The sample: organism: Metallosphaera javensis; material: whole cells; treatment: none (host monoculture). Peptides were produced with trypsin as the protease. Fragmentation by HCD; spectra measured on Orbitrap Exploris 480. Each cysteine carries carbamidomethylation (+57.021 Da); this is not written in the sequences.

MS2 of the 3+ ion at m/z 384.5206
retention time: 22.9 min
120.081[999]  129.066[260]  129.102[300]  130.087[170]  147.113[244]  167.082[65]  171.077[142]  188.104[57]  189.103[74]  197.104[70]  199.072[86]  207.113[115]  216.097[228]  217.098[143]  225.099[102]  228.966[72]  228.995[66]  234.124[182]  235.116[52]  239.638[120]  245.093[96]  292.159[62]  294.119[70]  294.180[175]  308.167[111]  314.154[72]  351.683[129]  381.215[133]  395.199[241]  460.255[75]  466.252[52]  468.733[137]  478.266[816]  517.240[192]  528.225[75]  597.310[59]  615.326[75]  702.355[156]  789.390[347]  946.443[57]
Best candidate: TNFSSHPSFK (0.99)
PTMs: none | Monoisotopic mass: 1150.5407 Da | Precursor mass error: -0.7 ppm | Matched intensity: 75% | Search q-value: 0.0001 | Neutral mass: 1150.540 Da | Order not shown by the fragments: T1-N2
Matched peaks:
120.081[999][immonium F]  129.066[260][unknown]  129.102[300][y1-H2O+]  130.087[170][y1-NH3+]  147.113[244][y1+]  167.082[65][unknown]  171.077[142][unknown]  188.104[57][a2+]  189.103[74][unknown]  197.104[70][internal SH-CO]  199.072[86][b2-NH3+]  207.113[115][unknown]  216.097[228][b2+]  217.098[143][unknown]  225.099[102][internal SH]  228.966[72][unknown]  228.995[66][unknown]  234.124[182][unknown]  235.116[52][unknown]  239.638[120][y4++]  245.093[96][unknown]  292.159[62][unknown]  294.119[70][unknown]  294.180[175][y2+]  308.167[111][y5++]  314.154[72][unknown]  351.683[129][y6++]  381.215[133][y3+]  395.199[241][y7++]  460.255[75][y4-H2O+]  466.252[52][unknown]  468.733[137][y8++]  478.266[816][y4+]  517.240[192][y9-NH3++]  528.225[75][unknown]  597.310[59][y5-H2O+]  615.326[75][y5+]  702.355[156][y6+]  789.390[347][y7+]  946.443[57][unknown]